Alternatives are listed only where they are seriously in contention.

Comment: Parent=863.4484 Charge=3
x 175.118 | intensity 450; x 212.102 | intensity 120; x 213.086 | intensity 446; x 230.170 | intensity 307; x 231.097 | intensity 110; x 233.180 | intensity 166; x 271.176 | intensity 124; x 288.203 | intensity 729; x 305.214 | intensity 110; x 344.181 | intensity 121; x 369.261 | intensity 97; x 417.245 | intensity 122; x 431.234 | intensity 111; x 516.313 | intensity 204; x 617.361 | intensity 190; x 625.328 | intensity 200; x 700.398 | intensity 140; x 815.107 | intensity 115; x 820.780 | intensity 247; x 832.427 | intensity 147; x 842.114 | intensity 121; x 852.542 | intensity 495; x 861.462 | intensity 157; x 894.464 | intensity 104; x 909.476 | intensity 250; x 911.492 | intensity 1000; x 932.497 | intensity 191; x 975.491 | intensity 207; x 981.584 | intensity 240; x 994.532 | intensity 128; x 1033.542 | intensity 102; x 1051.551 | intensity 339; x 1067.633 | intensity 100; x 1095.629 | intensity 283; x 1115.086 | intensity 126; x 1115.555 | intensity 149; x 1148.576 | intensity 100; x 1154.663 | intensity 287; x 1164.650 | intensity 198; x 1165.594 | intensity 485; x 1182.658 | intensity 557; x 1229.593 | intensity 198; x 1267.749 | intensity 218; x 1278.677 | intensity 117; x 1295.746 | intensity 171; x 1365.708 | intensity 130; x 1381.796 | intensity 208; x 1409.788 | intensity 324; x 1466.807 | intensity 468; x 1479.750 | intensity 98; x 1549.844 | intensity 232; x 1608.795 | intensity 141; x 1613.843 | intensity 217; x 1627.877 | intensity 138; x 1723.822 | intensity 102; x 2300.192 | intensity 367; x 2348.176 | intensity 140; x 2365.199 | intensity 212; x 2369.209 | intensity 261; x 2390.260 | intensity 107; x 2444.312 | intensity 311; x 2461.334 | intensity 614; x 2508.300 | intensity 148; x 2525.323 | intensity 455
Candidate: (+304.21)-K(+304.21)DENSINGM(+15.99)PNM(+15.99)TVELR, probability 99%
PTMs: a TMTpro tag on the N-terminus, a TMTpro tag on K1, oxidation on M9 and oxidation on M12
Chemical formula: C95[13C]14H184N26[15N]4O37S2
Mass error: +0.1 ppm
Cleavages seen: 14 of 16
Taxon: Mus musculus
Measured neutral mass: 2587.323 Da
What each peak is: 175.118 is y1; 271.176 is y2-NH3; 288.203 is y2; 305.214 is cleaved tag; 369.261 is b1++; 417.245 is y3; 516.313 is y4; 617.361 is y5; 700.398 is y6-CH4SO; 842.114 is prec-CH4SO+++; 852.542 is b2; 911.492 is y8-CH4SO; 975.491 is y8; 981.584 is b3; 1067.633 is a4; 1095.629 is b4; 1115.555 is y10-CH4SO; 1154.663 is a5; 1164.650 is b5-H2O; 1182.658 is b5; 1229.593 is y11-CH4SO; 1267.749 is a6; 1295.746 is b6; 1381.796 is a7; 1409.788 is b7; 1466.807 is b8; 1549.844 is b9-CH4SO; 1613.843 is b9

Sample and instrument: The sample derives from Mus musculus. Recorded for this sample: strain: C57BL/6J; genotype: wild type; mixed in run: ages 6, 15, 24 and 30 months. Protein digestion was performed with trypsin. MS used: Orbitrap Fusion Lumos.